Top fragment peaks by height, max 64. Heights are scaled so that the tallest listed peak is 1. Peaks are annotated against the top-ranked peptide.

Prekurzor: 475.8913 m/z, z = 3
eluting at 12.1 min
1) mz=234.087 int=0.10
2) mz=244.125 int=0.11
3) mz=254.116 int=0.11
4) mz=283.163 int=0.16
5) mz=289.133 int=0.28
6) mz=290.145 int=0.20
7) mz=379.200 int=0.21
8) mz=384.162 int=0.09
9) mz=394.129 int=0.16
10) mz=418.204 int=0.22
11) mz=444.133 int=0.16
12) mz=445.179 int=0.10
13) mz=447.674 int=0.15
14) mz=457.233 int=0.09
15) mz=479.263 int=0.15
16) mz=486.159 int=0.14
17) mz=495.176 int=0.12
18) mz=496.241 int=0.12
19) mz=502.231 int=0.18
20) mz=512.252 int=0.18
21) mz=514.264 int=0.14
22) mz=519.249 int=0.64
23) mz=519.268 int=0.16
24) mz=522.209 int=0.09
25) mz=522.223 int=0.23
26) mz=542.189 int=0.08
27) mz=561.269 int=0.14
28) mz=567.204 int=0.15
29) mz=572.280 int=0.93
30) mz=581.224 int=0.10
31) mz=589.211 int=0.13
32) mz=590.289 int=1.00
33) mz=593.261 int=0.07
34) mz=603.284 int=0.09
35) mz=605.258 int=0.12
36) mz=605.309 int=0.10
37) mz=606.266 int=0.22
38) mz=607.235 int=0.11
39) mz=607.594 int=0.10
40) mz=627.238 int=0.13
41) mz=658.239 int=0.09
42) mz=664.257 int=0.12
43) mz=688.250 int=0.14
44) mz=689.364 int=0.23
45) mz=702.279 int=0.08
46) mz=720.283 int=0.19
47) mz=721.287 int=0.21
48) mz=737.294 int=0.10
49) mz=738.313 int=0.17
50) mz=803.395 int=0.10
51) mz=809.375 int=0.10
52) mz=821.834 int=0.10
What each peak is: 290.15 y2, 418.20 y3, 519.25 y4, 590.29 y5, 689.36 y6, 803.40 y7, 244.13 b2, 522.22 b4, 502.23 y4-NH3, 572.28 y5-H2O, 605.26 b5-H2O, 720.28 b6-NH3, 379.20 a3
First choice: KDYDTNVATQDR (prob. 99%)
Formula: C58H92N18O24
Theoretical neutral mass: 1424.6532 Da
Protein: Beta-barrel porin type 2 (CCNA_00162, A0A0H3C3X1)
Protein's organism: Caulobacter vibrioides
Measured neutral mass: 1424.652 Da
Stretches of unproven order: K1-D2, Y3-D4, D11-R12

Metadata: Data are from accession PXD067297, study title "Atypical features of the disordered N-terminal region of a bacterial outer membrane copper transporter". Sample: Caulobacter vibrioides NA1000. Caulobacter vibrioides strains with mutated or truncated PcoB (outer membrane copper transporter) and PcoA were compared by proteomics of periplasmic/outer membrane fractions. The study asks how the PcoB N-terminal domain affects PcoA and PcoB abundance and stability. Conditions of this sample: strain: NA1000; medium: PYE. The peptides come from proteins digested with trypsin. Acquisition was done on timsTOF Pro.